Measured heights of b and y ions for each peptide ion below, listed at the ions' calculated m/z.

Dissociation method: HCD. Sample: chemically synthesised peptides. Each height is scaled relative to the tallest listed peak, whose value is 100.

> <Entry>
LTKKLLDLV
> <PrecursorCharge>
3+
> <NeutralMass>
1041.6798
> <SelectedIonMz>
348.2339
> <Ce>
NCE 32
#MZ,Abund,annotation
118.086,100,y1
215.139,19,b2
343.234,6,b3
406.766,14,b7++
463.308,3,b8++
471.329,19,b4
584.413,39,b5
697.497,25,b6
812.524,41,b7

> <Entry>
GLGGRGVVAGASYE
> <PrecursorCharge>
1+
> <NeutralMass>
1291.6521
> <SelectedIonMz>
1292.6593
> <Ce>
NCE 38
#MZ,Abund,annotation
171.113,31,b2
228.134,36,b3
285.156,31,b4
441.257,100,b5
498.278,37,b6
597.347,22,b7
767.452,14,b9
1122.554,18,y12
1145.606,17,b13

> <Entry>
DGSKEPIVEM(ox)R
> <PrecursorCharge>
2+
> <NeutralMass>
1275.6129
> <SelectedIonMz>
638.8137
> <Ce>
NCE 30
#MZ,Abund,annotation
173.056,2,b2
175.119,5,y1
260.088,2,b3
322.154,8,y2
380.705,4,y6++
388.183,12,b4
451.197,6,y3
509.273,8,y8++
517.225,51,b5
550.265,6,y4
552.790,5,y9++
581.300,28,y10++
663.349,1,y5
727.362,1,b7
760.402,100,y6
826.430,9,b8
889.445,34,y7
955.473,3,b9
1017.540,1,y8

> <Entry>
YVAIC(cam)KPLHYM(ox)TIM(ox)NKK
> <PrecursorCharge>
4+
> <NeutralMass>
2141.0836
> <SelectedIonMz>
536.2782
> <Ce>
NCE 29
#MZ,Abund,annotation
147.113,8,y1
263.139,18,b2
275.208,2,y2
334.176,4,b3
389.251,1,y3
469.909,2,y11+++
530.762,6,y8++
536.276,98,b13+++
541.794,2,b9++
565.951,18,y13+++
599.291,3,y9++
603.646,16,y14+++
607.291,1,b5
627.325,100,y15+++
649.370,1,y5
655.833,1,y10++
660.347,21,y16+++
704.360,19,y11++
735.386,1,b6
747.368,10,b12++
750.418,3,y6
768.407,9,y12++
848.423,18,y13++
897.453,2,y7
904.965,3,y14++
1060.517,1,y8

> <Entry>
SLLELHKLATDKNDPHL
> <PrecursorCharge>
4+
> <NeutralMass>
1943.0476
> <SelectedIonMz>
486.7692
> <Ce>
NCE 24
#MZ,Abund,annotation
132.102,14,y1
201.123,24,b2
269.161,3,y2
314.207,1,b3
362.193,2,y6++
366.214,50,y3
443.250,1,b4
463.581,2,y12+++
467.790,2,b8++
501.276,7,y13+++
503.308,2,b9++
505.749,1,y9++
526.954,15,b14+++
544.290,14,y14+++
562.291,4,y10++
581.984,100,y15+++
595.283,2,y5
604.992,7,b16+++
611.346,2,b11++
619.679,7,y16+++
626.338,2,y11++
694.868,4,y12++
751.410,4,y13++
815.931,2,y14++

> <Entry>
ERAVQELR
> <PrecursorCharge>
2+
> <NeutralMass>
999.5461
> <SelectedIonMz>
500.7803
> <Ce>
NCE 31
#MZ,Abund,annotation
175.119,38,y1
286.151,9,b2
288.203,100,y2
292.661,2,b5++
322.690,1,y5++
357.182,5,b6++
357.188,5,b3
417.246,8,y3
436.259,76,y7++
456.257,6,b4
545.304,20,y4
584.315,16,b5
644.373,11,y5
713.358,84,b6
715.410,34,y6
826.442,17,b7

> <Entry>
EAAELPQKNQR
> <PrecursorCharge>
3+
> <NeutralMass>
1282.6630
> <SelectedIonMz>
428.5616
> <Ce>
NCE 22
#MZ,Abund,annotation
175.119,2,y1
201.087,21,b2
272.124,1,b3
273.161,3,y4++
303.178,1,y2
337.191,2,y5++
385.717,100,y6++
417.220,5,y3
442.259,91,y7++
506.780,53,y8++
542.299,89,y9++
545.315,3,y4
577.817,10,y10++
673.374,2,y5
770.427,5,y6
883.511,1,y7

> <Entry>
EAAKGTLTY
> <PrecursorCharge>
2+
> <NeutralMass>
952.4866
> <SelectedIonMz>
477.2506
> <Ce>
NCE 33
#MZ,Abund,annotation
182.081,100,y1
201.087,4,b2
272.124,2,b3
283.129,37,y2
396.213,1,y3
457.241,2,b5
497.261,1,y4
558.288,6,b6
671.372,8,b7
682.377,3,y6
753.414,5,y7
772.420,3,b8
824.451,1,y8

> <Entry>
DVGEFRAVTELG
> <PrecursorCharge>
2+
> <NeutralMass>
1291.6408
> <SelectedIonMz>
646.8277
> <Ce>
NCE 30
#MZ,Abund,annotation
189.123,44,y2
215.103,32,b2
272.124,8,b3
318.166,3,y3
388.190,2,b7++
419.214,4,y4
437.725,3,b8++
488.248,5,b9++
548.235,1,b5
552.770,5,b10++
589.314,1,y11++
589.319,1,y6
609.312,1,b11++
745.420,5,y7
775.373,7,b7
874.442,30,b8
892.489,14,y8
975.489,17,b9
1021.531,3,y9
1078.553,35,y10
1104.532,100,b10